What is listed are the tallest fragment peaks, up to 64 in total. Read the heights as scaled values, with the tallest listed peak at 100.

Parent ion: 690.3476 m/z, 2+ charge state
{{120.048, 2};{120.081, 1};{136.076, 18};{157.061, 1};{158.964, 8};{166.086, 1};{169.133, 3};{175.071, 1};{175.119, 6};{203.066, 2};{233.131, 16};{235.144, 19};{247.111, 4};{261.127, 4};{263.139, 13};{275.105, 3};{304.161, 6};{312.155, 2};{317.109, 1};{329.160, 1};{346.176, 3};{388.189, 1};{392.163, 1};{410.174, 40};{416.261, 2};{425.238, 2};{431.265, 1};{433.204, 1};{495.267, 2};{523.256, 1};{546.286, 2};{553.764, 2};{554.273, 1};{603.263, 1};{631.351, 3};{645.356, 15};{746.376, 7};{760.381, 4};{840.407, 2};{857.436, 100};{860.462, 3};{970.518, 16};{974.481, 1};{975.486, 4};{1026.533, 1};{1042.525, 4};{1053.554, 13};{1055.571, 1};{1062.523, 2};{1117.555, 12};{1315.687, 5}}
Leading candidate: YVM[Oxidation]IPDVIEER (high)
Modified residues: oxidation on M3
Molecular formula: C61H98N14O20S
Precursor mass error: +0.3 ppm
Matched intensity: 83%
Bonds covered: 9 of 10
Organism: Candidatus Nitrosocaldus
Neutral mass: 1378.681 Da
Residues the ladder does not order: Y1-V2
Peak labels:
mz,ion
136.076,Y immonium
175.119,y1
233.131,int. M[Oxidation]I-CO
235.144,a2
247.111,int. VM[Oxidation]
261.127,int. M[Oxidation]I
263.139,b2
304.161,y2
312.155,int. PDV
346.176,b3-CH4SO
392.163,b3-H2O
410.174,b3
425.238,int. IPDV
433.204,y3
495.267,a4
523.256,b4
546.286,y4
645.356,y5
760.381,y6
840.407,y7-NH3
857.436,y7
970.518,y8
1053.554,y9-CH4SO
1117.555,y9

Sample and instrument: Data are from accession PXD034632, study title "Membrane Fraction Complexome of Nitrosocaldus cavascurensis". Derived from Candidatus Nitrosocaldus cavascurensis. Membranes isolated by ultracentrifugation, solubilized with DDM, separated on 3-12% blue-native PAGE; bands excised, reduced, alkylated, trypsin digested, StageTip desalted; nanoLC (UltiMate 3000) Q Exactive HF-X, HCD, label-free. Recorded for this sample: material: cell membrane fraction; medium: freshwater medium with 1 mM ammonium chloride and 1 mM pyruvate; setting: bioreactor batch culture at 68 °C, pH 7.0; extract: n-dodecyl-beta-D-maltoside solubilized membrane proteins, blue-native PAGE gel bands. Digested with trypsin. Peaks come from MaxQuant's processed lists, in which most multiply charged fragments are given as 1+.